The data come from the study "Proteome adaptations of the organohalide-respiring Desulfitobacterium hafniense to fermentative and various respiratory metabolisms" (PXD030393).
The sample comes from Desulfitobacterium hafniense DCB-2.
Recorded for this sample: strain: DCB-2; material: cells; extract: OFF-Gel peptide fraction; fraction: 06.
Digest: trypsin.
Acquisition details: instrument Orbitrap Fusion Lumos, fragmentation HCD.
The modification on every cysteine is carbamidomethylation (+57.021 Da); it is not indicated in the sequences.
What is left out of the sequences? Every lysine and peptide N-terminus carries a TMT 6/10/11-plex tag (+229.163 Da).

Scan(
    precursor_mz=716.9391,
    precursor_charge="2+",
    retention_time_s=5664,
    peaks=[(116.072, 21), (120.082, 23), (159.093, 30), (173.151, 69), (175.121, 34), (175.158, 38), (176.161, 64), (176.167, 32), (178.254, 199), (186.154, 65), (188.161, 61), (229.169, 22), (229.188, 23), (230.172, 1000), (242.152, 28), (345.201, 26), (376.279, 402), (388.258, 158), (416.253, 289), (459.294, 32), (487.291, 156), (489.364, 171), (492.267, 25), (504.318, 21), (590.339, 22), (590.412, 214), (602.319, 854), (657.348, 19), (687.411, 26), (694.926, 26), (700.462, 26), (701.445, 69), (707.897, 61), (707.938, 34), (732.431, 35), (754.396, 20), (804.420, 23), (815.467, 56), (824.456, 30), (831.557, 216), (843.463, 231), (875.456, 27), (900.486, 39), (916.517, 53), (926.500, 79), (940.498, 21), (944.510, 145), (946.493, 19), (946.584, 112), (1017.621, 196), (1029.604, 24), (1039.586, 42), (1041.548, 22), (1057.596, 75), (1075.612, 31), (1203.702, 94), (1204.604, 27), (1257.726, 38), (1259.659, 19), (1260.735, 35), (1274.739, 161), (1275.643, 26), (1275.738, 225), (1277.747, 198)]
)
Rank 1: WADIQTLK
How sure: confident
Modified residues: only the fixed ones
Monoisotopic mass: 1431.8491 Da
Mass error: +10.1 ppm
Explained intensity: 70%
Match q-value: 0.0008
Protein: Uncharacterized protein (Dhaf_3547, B8FQA4)
Residues: 32-39
Observed mass: 1431.864 Da
Stretches of unproven order: I4-Q5
Fragment assignments: 376.279 is y1; 489.364 is y2; 590.412 is y3; 831.557 is y5; 946.584 is y6; 1017.621 is y7; 416.253 is b1; 487.291 is b2; 602.319 is b3; 843.463 is b5; 944.510 is b6; 1057.596 is b7; 700.462 is y4-H2O; 701.445 is y4-NH3; 926.500 is b6-H2O; 1039.586 is b7-H2O; 388.258 is a1; 459.294 is a2; 815.467 is a5; 916.517 is a6; 1029.604 is a7; 707.938 is p-H2O++; 242.152 is int IQ; 159.093 is immonium W; 230.172 is whole tag